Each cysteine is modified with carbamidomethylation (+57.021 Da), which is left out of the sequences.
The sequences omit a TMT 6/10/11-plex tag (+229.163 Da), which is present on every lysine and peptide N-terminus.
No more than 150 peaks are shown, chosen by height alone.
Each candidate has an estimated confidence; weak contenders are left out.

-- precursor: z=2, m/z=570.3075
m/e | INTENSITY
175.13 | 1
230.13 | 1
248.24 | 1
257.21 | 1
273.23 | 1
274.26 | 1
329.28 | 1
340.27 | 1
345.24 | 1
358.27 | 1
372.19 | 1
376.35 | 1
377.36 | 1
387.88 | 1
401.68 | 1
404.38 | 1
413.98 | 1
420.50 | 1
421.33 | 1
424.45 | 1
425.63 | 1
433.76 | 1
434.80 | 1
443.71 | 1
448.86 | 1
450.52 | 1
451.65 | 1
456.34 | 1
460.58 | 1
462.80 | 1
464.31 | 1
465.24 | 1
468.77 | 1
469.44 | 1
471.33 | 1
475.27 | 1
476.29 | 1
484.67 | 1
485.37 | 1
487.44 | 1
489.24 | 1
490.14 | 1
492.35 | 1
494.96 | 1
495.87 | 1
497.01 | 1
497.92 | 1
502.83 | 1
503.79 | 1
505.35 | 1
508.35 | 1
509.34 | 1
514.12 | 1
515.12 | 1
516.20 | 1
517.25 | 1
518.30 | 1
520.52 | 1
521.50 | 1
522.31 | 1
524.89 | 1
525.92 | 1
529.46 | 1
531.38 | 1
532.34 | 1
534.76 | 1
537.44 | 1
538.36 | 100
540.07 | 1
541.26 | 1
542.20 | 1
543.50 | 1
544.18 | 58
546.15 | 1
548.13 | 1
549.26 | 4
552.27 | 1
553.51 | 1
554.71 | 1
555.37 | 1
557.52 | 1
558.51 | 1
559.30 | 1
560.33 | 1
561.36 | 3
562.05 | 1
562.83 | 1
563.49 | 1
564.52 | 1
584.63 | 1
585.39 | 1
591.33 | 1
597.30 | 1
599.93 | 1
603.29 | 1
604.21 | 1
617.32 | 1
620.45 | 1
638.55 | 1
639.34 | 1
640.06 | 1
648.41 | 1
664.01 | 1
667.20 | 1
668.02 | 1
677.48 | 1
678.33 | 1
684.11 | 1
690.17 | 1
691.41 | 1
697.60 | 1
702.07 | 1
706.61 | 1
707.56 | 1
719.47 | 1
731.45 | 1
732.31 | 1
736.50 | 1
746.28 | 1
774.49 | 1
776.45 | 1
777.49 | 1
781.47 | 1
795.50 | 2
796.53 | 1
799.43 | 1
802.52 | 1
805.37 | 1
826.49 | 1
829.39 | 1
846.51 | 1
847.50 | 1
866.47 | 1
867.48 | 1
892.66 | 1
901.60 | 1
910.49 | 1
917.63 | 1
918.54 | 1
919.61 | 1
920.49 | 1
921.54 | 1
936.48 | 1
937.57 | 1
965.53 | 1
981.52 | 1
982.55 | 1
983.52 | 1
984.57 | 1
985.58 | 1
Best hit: DFVQVM(ox)R, 55%; DFVQM(ox)VR, 10%
More than one peptide fits the precursor and some of the fragments.
Observed mass: 1138.600 Da
Fragment ions (best match):
y4	549.26
prec-H2O^2	561.36

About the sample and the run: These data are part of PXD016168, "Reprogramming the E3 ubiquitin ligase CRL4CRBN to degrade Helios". The analysed material came from Homo sapiens. Sample details: run type: fraction series; strain: Jurkat; material: cells; health: T-cell acute lymphoblastic leukemia cell line; time: 4 hours; tmt channels: vehicle (DMSO) x3, ALV1 1 µM, ALV2 1 µM; fraction: 17. Digestion: trypsin. MS2 spectra: CID, acquired on Orbitrap Fusion Lumos. Fragment masses are of low resolution, good to about 0.5 m/z.